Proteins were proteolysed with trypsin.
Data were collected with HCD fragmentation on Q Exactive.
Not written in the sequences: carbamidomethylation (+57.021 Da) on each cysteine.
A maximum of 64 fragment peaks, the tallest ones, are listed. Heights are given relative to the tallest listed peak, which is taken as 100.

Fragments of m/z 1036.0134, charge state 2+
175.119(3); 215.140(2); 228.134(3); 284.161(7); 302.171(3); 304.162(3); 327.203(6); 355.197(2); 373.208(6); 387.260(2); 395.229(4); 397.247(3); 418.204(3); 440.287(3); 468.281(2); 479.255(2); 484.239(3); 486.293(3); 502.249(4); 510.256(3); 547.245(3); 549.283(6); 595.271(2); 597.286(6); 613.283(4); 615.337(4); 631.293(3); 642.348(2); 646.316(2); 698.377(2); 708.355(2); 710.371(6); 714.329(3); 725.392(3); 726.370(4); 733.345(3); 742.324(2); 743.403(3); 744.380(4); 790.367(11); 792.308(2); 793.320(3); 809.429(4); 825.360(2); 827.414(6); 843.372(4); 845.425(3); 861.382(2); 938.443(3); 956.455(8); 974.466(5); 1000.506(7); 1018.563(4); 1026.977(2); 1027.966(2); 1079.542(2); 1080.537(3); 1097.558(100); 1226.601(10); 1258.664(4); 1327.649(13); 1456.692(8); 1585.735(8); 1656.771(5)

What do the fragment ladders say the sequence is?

The precursor m/z of 1036.0134 at charge 2+ translates to a neutral mass of 2070.012 Da.

y series from the C-terminal end, starting value H2O + H+ (19.018):
y1 175.119: +156.101 = R
y2 304.162: +129.043 = E
y3 418.204: +114.042 = N
y4 547.245: +129.041 = E
y5 646.316: +99.071 = V
y6 733.345: +87.029 = S
y7 790.367: +57.022 = G
y9 1000.506: +210.139 = a gap (could be L/I + P, in either order)
y10 1097.558: +97.052 = P
y11 1226.601: +129.043 = E
y12 1327.649: +101.048 = T
y13 1456.692: +129.043 = E
y14 1585.735: +129.043 = E
y15 1656.771: +71.036 = A
Remainder from the last y ion to MH+: 414.25 = an unresolved gap

b ladder (N-terminus first), start = proton (1.007):
b2 215.140: +214.133 = a gap (could be L/I + T, in either order)
b3 302.171: +87.031 = S
b5 486.293: +184.122 = a gap (could be A + L/I, in either order)
b6 615.337: +129.044 = E
b7 744.380: +129.043 = E
b8 845.425: +101.045 = T
b9 974.466: +129.041 = E

From b 302.171, y 1656.771 and the neutral mass: 113.08 = L/I

Reading, N- to C-terminus: <gap 214.133>SLAEETEP<gap 210.139>GSVENER (unresolved stretches are given as masses). Each L may be isoleucine.

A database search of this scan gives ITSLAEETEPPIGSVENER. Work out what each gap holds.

IT weighs 214.132, for the gap of 214.133.
PI weighs 210.137, for the gap of 210.139.
The whole peptide comes to 2070.012 Da, against 2070.012 measured.

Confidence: 99%
Annotation: 175.119 y1, 215.140 b2, 284.161 b3-H2O, 302.171 b3, 304.162 y2, 355.197 int PIGS, 373.208 int TSLA, 397.247 b4-H2O, 418.204 y3, 468.281 b5-H2O, 486.293 b5, 547.245 y4, 549.283 y10^2, 615.337 b6, 646.316 y5, 726.370 b7-H2O, 733.345 y6, 744.380 b7, 790.367 y7, 827.414 b8-H2O, 845.425 b8, 956.455 b9-H2O, 974.466 b9, 1000.506 y9, 1079.542 y10-H2O, 1080.537 y10-NH3, 1097.558 y10, 1226.601 y11, 1327.649 y12, 1456.692 y13, 1585.735 y14, 1656.771 y15